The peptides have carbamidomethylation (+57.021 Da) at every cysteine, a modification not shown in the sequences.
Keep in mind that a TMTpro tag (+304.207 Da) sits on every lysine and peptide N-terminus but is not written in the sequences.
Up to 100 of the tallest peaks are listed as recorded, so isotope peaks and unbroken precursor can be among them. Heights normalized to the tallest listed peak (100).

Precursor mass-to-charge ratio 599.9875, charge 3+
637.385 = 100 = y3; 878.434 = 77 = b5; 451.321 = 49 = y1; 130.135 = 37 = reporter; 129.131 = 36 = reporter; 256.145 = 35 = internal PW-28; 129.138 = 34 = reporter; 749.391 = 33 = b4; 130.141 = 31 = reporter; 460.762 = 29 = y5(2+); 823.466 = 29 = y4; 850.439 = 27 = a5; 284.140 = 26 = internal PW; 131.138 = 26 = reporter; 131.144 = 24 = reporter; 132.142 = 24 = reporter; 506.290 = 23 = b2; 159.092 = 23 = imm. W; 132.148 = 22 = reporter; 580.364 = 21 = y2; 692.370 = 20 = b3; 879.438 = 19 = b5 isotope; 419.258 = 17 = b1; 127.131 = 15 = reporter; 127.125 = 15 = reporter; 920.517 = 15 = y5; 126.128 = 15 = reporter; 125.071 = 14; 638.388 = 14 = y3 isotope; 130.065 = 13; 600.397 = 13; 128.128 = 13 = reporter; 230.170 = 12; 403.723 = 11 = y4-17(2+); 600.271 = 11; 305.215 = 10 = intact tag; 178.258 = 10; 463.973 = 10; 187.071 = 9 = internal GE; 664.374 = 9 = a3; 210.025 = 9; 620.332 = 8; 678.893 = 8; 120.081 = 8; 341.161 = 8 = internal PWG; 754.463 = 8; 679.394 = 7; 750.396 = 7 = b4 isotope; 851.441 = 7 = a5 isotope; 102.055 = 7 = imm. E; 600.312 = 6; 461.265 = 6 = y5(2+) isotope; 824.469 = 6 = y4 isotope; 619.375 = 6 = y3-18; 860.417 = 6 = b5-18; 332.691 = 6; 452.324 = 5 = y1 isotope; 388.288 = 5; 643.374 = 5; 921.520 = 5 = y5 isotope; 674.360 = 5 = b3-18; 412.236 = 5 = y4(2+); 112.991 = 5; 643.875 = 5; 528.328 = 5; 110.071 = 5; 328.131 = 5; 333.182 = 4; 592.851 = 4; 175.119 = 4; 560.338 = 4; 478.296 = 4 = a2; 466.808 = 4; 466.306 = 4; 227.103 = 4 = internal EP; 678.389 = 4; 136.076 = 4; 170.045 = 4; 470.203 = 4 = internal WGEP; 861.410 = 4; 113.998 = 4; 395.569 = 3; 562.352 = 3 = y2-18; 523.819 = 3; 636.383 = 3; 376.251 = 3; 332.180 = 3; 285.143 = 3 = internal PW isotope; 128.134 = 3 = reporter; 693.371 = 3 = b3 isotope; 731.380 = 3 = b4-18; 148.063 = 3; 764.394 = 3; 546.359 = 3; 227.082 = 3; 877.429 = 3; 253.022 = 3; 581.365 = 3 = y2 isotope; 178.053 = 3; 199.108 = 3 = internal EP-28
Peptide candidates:
  NSWGEPWGEK, probability 99%
Calculated mass: 1796.9343 Da | Intensity explained: 79% | Species: Mus musculus | Neutral mass: 1796.941 Da

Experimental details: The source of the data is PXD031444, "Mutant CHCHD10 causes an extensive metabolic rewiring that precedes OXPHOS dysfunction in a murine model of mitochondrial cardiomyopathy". Sample organism: Mus musculus. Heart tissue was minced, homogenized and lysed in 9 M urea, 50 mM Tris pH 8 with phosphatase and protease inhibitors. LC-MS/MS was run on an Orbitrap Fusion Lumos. Experimental condition: material: heart. Protease used: trypsin. The peptide ions were fragmented by HCD; the mass spectrometer was Orbitrap Fusion Lumos.